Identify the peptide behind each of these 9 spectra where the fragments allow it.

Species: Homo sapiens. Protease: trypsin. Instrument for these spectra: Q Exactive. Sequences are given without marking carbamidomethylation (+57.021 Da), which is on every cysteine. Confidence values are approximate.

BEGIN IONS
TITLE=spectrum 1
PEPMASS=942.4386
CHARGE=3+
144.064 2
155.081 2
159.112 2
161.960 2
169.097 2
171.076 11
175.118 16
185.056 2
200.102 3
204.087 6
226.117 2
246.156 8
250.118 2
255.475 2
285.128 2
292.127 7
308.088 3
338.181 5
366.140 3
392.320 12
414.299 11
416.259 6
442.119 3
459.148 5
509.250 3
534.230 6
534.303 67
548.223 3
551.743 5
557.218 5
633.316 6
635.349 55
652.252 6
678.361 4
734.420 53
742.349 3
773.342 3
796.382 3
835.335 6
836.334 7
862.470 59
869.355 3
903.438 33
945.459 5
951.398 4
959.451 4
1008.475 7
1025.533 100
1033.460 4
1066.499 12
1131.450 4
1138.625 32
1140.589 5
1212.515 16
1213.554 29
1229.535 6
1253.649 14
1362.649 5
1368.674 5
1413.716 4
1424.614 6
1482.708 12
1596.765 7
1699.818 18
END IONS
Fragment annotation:
- y1 +R, 175.12
- y2 +Y, 338.18
- y4 +PV, 534.30
- y5 +T, 635.35
- y6 +V, 734.42
- y7 +Q, 862.47
- y8 +Y, 1025.53
- y9 +I, 1138.63
- y10 +D, 1253.65
- y11 +N[Deamidated], 1368.67
- y12 +N, 1482.71
- y13 +N, 1596.77
- b2 +QA, 200.10
- b5 +TAH, 509.25
- b11, 1229.54
- b6-NH3, 652.25
- b10-NH3++, 557.22
- b11-NH3, 1212.52
- b15-H2O++, 835.34
- internal-YQ, 292.13
- internal-NNN[Deamidated]D, 459.15
Ranked matches:
1) QATAHCPNSYVNNN[Deamidated]DIYQVTPVYR - 95%
Share of listed intensity explained: 64%
Species: Homo sapiens
Observed mass: 2824.294 Da
Order taken from the database: Q1-A2, T3-H5, C6-V11, P21-V22

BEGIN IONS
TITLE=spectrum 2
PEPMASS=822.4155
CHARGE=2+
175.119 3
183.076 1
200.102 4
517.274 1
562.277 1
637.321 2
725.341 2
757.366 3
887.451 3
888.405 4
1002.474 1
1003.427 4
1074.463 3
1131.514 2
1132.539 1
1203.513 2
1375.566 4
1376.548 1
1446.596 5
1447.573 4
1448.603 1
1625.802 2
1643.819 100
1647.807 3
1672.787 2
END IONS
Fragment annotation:
- y1 +R, 175.12
- y4 +LND, 517.27
- y7 +LQE, 887.45
- y8 +D, 1002.47
- y9 +E, 1131.51
- y10++ +K[Methyl], 637.32
- b6, 757.37
- precursor, 1643.82
Ranked matches:
1) LQEK[Methyl]EDLQELNDR - 40%
Observed mass: 1642.816 Da

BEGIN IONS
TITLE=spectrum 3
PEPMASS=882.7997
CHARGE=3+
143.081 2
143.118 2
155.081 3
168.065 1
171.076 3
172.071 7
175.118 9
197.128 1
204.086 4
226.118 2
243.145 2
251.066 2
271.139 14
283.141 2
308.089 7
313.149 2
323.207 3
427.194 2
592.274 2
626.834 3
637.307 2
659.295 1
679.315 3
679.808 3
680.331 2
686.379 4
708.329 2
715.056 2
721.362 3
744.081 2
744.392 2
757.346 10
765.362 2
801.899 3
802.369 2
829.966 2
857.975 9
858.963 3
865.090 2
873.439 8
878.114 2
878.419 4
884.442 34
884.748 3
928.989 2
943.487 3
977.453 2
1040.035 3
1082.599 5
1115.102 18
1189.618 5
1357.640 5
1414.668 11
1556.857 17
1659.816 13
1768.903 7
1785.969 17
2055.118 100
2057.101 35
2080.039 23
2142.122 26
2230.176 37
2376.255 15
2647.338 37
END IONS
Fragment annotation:
- y1 +R, 175.12
- y15, 1556.86
- y17++ +GT, 857.98
- y18 +A, 1785.97
- y21 +PTA, 2055.12
- y23++ +SS, 1115.10
- y24 +F, 2376.26
- b2 +GN, 172.07
- b3 +V, 271.14
- b6 +FSS, 592.27
- b17, 1659.82
- b22, 2142.12
- a3, 243.15
- internal-AA, 143.08
- internal-TPN, 313.15
Ranked matches:
1) GNVFSSPTAAGTPNKETAGLK[Methyl]VGVSSR - 15%
2) GNVFSSPTAAGTPNK[Methyl]ETAGLKVGVSSR - 15%
3) GNVFSSPTAAGTPNKE[Methyl]TAGLKVGVSSR - 5%
Positional isomers that this scan does not fully resolve.
Observed mass: 2645.377 Da

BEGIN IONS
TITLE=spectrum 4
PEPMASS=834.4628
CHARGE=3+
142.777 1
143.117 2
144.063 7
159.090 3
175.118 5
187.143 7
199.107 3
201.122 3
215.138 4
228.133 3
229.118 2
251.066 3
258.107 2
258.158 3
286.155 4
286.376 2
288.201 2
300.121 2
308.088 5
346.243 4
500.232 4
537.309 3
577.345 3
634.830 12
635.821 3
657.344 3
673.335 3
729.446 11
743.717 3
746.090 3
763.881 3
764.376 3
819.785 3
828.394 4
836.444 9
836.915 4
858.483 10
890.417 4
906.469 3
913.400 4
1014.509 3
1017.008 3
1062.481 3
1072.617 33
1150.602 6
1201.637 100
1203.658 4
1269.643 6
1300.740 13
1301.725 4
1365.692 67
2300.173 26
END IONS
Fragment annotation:
- y3 +KAK, 346.24
- y11, 1201.64
- y15++, 836.44
- b2 +TL, 215.14
- b5++ +TGK[Methyl], 258.16
- b7 +TI, 729.45
- b10 +TLE, 1072.62
- b12 +VE, 1300.74
- y2-NH3, 201.12
- b11-H2O++, 577.35
- a2, 187.14
- internal-EV, 229.12
Ranked matches:
1) TLTGK[Methyl]TITLEVEPSDTIENVKAK - 35%
Observed mass: 2500.367 Da

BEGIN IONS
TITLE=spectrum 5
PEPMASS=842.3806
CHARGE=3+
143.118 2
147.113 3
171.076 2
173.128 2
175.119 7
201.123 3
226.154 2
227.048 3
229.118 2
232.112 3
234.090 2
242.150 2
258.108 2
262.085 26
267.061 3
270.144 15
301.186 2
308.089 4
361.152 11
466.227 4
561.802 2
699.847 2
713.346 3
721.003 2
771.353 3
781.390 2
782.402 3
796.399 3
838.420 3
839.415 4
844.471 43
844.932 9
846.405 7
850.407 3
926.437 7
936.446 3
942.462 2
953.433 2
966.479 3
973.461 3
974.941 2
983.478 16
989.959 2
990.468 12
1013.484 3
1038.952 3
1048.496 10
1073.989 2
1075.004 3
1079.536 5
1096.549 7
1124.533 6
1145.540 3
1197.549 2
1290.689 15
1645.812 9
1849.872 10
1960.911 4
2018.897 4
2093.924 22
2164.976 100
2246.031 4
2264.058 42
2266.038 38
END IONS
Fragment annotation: no assignments
Ranked matches: unassigned
Observed mass: 2524.120 Da

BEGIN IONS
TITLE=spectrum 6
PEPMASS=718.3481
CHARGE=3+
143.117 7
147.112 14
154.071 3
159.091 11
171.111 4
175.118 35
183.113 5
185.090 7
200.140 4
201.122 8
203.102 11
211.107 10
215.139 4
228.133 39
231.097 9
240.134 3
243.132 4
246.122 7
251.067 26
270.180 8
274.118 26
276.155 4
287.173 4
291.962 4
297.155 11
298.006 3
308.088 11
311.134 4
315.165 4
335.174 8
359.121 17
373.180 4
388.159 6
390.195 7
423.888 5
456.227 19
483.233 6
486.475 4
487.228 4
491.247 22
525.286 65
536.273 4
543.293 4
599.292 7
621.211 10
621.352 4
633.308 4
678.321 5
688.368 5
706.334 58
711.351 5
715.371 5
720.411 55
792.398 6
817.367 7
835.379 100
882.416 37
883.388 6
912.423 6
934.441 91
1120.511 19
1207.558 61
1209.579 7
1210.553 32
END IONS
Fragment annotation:
- y1 +K, 147.11
- y2 +E, 276.16
- y3 +N, 390.20
- y4 +T, 491.25
- y4++, 246.12
- y7 +YDI, 882.42
- b3 +YYR, 483.23
- b8, 912.42
Ranked matches:
1) YYRGAMGIM[Oxidation]LVYDITNEK - 40%
Observed mass: 2152.022 Da

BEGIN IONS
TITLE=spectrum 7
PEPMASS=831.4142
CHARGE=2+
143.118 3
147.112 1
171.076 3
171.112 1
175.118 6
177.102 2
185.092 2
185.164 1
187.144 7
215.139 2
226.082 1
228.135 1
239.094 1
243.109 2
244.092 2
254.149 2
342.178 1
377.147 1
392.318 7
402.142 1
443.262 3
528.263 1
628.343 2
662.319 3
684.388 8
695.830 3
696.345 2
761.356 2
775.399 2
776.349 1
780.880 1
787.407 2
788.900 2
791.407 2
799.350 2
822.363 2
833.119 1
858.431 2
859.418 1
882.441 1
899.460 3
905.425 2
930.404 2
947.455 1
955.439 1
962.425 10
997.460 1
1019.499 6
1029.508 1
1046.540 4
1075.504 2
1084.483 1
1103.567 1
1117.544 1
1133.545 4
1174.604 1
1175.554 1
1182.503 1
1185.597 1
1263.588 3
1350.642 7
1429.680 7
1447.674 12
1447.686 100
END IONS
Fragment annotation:
- y6, 684.39
- y9 +FNT, 1046.54
- y11 +GC, 1263.59
- y12 +S, 1350.64
- y13 +P, 1447.69
- y14++ +L, 780.88
- b2 +TL, 215.14
- b10, 1075.50
- y8-NH3, 882.44
- y9-NH3, 1029.51
- y13-H2O, 1429.68
- a2, 187.14
- internal-PS, 185.09
- internal-PSGC, 402.14
Ranked matches:
1) TLPSGCFNTPSIEK[Methyl]P - 65%
2) TLPSGCFNTPSIE[Methyl]KP - 25%
Positional isomers that this scan does not fully resolve.
Species: Homo sapiens
Observed mass: 1660.814 Da

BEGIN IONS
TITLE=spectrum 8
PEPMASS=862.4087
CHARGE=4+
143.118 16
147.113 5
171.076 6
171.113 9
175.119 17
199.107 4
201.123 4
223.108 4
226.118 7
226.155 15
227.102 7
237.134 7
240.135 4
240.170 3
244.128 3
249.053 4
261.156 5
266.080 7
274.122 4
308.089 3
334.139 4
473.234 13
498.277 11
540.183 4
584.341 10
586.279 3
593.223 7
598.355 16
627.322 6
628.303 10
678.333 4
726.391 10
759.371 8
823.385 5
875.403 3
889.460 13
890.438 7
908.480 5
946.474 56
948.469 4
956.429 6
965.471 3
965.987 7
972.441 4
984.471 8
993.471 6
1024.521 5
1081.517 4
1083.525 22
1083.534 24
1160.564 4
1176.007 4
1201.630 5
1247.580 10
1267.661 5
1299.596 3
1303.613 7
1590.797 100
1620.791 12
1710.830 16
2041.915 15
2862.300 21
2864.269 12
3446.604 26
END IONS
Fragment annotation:
- y1 +R, 175.12
- y4 +HSV, 498.28
- y5 +E, 627.32
- y6 +V, 726.39
- y7 +Y, 889.46
- y8 +G, 946.47
- y9 +H, 1083.53
- y11 +IA, 1267.66
- y14 +PPE, 1590.80
- y16++ +PK, 908.48
- y18+++ +GC, 678.33
- b2 +AV, 171.11
- b6, 598.36
- b9 +PEC, 984.47
- b12 +EAD, 1299.60
- a2, 143.12
- precursor, 3446.60
- internal-PE-CO, 199.11
- internal-PK, 226.16
- internal-PE, 227.10
Ranked matches:
1) AVGDK[Methyl]LPECEADDGCPKPPEIAHGYVEHSVR - 45%
2) AVGD[Methyl]KLPECEADDGCPKPPEIAHGYVEHSVR - 15%
3) AVGDKLPE[Methyl]CEADDGCPKPPEIAHGYVEHSVR - 15%
4) AVGDKLPECEADD[Methyl]GCPKPPEIAHGYVEHSVR - 5%
Positional isomers that this scan does not fully resolve.
Observed mass: 3445.606 Da

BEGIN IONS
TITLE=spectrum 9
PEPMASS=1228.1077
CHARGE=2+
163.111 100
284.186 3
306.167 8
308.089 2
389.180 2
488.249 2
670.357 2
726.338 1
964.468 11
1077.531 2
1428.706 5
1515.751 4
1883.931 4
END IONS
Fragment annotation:
- y14, 1428.71
- y15 +S, 1515.75
- y19, 1883.93
Ranked matches:
1) QDSLQPTAVSPPYGGDISPVSPSR - 60%
Observed mass: 2454.201 Da